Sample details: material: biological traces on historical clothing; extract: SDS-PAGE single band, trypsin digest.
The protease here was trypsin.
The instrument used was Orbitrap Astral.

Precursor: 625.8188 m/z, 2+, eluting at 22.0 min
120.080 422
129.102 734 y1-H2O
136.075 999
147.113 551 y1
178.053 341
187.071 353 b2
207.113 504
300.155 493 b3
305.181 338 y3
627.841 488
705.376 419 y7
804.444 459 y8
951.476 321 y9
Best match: DALM(ox)VDTLAGTK (very strong, 99%)
Formula: C52H91N13O20S; Calculated mass: 1249.6224 Da; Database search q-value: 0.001; Neutral mass: 1249.623 Da; Order taken from the database: D1-A2, D6-A9, G10-T11